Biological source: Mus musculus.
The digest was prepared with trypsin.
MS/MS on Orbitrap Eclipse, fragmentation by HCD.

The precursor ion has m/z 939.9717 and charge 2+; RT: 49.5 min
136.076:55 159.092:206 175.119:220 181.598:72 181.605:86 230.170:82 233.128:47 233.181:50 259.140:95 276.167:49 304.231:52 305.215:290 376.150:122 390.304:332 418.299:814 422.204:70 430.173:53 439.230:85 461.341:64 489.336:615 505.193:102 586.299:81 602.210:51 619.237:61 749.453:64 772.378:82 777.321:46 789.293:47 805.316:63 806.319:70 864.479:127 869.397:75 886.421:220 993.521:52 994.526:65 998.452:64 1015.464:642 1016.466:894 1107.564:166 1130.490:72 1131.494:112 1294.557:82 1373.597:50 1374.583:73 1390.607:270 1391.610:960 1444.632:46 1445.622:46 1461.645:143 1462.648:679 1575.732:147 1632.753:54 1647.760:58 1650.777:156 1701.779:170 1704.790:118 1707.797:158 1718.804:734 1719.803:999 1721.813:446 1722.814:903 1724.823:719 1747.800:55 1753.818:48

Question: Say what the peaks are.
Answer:
m/z 175.119: y1
m/z 276.167: y2
m/z 439.230: y3
m/z 586.299: y4
m/z 772.378: y5
m/z 886.421: y6
m/z 1015.464: y7
m/z 1130.490: y8
m/z 1390.607: y10
m/z 1461.645: y11
m/z 418.299: b1
m/z 489.336: b2
m/z 749.453: b4
m/z 864.479: b5
m/z 993.521: b6
m/z 1107.564: b7
m/z 259.140: y2-NH3
m/z 422.204: y3-NH3
m/z 869.397: y6-NH3
m/z 390.304: a1
m/z 461.341: a2
m/z 376.150: int(PYD)
m/z 430.173: int(ENW)
m/z 505.193: int(PYDE)
m/z 619.237: int(PYDEN)
m/z 805.316: int(PYDENW)
m/z 136.076: imm Y
m/z 159.092: imm W
m/z 305.215: intact tag
m/z 994.526: b6 isotope

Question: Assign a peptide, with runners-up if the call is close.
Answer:
- (+304.21)-LAPYDENWFYTR, high, 99%

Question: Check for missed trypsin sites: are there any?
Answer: No.